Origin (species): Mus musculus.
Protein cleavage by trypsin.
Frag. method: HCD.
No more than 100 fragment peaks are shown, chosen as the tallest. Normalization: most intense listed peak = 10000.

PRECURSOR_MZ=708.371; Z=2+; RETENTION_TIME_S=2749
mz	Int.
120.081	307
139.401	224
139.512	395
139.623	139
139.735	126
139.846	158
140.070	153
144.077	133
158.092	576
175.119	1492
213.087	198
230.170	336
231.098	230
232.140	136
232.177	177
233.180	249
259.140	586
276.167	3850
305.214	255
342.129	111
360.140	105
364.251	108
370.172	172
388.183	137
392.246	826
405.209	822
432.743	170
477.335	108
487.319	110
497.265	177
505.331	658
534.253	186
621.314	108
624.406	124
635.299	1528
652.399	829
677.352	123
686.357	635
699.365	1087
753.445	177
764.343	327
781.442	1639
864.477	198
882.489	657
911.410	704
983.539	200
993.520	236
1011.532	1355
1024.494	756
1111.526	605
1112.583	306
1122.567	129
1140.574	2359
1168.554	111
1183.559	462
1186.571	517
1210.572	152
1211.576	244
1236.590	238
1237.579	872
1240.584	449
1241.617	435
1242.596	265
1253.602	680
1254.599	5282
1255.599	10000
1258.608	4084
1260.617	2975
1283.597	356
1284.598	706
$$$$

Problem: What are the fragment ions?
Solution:
175.119 → y1 +R
276.167 → y2 +T
405.209 → y3 +E
534.253 → y4 +E
635.299 → y5 +T
764.343 → y6 +E
911.410 → y7 +F
1024.494 → y8 +L
392.246 → b1 +(tmtpro)-S
505.331 → b2 +L
652.399 → b3 +F
781.442 → b4 +E
882.489 → b5 +T
1011.532 → b6 +E
1140.574 → b7 +E
1241.617 → b8 +T
158.092 → y1-NH3
259.140 → y2-NH3
388.183 → y3-NH3
487.319 → b2-H2O
864.477 → b5-H2O
993.520 → b6-H2O
1122.567 → b7-H2O
364.251 → a1
477.335 → a2
624.406 → a3
753.445 → a4
983.539 → a6
1112.583 → a7
699.365 → p-H2O++
213.087 → internal-ET-H2O
231.098 → internal-ET
342.129 → internal-ETE-H2O
360.140 → internal-ETE
120.081 → immonium F
305.214 → cleaved tag

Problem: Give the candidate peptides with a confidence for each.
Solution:
1. (tmtpro)-SLFETEETR	99%

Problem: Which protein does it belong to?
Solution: Lysine--tRNA ligase (Kars1, Q99MN1), residues 410 to 418.